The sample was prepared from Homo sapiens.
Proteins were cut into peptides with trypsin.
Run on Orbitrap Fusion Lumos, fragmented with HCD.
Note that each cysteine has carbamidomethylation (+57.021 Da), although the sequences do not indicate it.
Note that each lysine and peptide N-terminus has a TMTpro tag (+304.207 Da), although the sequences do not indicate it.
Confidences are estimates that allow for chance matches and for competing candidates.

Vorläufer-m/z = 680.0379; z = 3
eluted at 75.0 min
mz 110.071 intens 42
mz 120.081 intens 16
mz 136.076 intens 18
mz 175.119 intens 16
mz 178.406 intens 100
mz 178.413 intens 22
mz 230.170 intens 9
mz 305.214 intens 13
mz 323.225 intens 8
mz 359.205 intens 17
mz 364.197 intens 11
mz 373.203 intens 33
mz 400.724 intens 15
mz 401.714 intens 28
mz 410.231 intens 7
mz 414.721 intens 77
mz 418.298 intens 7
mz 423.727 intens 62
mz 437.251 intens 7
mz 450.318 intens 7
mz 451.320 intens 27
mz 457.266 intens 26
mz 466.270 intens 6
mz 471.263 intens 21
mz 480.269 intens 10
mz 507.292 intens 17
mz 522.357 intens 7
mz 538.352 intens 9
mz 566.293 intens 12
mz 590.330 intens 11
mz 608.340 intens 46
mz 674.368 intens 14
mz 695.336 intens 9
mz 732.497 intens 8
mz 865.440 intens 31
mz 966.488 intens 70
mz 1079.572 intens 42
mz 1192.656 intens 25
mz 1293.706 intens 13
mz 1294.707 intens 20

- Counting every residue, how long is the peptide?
  Number of residues: 15.

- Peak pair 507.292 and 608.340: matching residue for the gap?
  The distance between the peaks is 101.048, which fits the residue mass of threonine (T), 101.048.

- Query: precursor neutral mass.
  With 1.00728 as the proton mass, (m/z − 1.00728) × 3 = 2037.092 Da.

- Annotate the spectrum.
  imm H (110.071), imm Y (136.076), y1 (175.119), whole tag (305.214), b4-H2O^2 (364.197), b4^2 (373.203), b5-H2O^2 (414.721), b5^2 (423.727), y3 (437.251), b6-H2O^2 (471.263), b6^2 (480.269), b2 (507.292), y4 (566.293), b3-H2O (590.330), b3 (608.340), y5 (695.336), y7 (865.440), y8 (966.488), y9 (1079.572), y10 (1192.656), y11 (1293.706), y11 isotope (1294.707)

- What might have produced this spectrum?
  MATHTLITGLEEYVR (prob. 0.99)

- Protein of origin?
  Large proline-rich protein BAG6 (BAG6, P46379), residues 806 to 820.